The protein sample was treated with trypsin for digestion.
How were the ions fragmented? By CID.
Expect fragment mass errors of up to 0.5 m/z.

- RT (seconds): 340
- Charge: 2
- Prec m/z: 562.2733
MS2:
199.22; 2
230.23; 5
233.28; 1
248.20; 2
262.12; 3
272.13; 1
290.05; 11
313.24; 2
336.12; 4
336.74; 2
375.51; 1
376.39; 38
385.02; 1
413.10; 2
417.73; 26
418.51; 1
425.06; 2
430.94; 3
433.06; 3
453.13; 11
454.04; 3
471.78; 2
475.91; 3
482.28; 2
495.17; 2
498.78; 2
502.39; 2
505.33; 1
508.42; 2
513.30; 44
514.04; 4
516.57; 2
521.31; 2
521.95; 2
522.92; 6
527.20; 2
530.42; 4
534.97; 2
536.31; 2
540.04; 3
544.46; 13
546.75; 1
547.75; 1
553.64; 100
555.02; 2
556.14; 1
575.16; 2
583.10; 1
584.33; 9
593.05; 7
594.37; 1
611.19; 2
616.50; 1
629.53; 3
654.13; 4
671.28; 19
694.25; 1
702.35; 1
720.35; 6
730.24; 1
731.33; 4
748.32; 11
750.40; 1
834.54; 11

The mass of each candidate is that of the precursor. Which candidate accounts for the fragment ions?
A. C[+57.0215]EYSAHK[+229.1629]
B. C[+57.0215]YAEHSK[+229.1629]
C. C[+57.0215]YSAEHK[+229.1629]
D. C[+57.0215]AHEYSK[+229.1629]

Result: A, C[+57.0215]EYSAHK[+229.1629]. Matches among the b and y ions: 13 for A, 3 for B, 5 for C and 3 for D.

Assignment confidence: high
Interpreted peaks: 262.12 is a2; 290.05 is b2; 336.12 is y4^2; 376.39 is y1; 417.73 is y5^2; 453.13 is b3; 454.04 is b3 isotope; 482.28 is y6^2; 513.30 is y2; 540.04 is b4; 553.64 is parent-18^2; 584.33 is y3; 593.05 is b5-18; 671.28 is y4; 748.32 is b6; 834.54 is y5